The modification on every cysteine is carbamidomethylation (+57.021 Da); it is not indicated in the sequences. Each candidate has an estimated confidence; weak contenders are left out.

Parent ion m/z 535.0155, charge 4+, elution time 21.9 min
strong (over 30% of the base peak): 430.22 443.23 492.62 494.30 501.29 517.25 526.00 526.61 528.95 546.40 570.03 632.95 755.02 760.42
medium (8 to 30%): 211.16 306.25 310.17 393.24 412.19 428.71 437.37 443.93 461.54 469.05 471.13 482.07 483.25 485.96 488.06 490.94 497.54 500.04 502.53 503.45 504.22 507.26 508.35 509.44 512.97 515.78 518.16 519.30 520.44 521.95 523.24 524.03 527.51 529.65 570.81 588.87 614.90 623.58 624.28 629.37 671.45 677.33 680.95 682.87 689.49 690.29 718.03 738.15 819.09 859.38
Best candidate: PSSSLSSGHVHSTPFQAGTPR
ID confidence: 0.99
Theoretical neutral mass: 2136.0348 Da
Backbone bonds with an ion: 5 of 20
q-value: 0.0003
Termini: one end was not made by the enzyme
Stretches of unproven order: P1-G8, H9-T13, P14-F15, G18-R21
Peak identities: 546.40 b(16)+++, 570.03 b(17)+++, 755.02 b(15)++, 501.29 y(5), 430.22 y(4), 632.95 b(13)++, 819.09 b(16)++, 483.25 y(5)-H2O, 629.37 y(6), 718.03 y(13)++

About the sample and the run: Sample conditions: run type: standard; material: synthetic tryptic peptide pool. Fragmentation: CID; instrument: Orbitrap Fusion ETD. Fragment m/z values are accurate only to about 0.5. Origin: chemical peptide synthesis.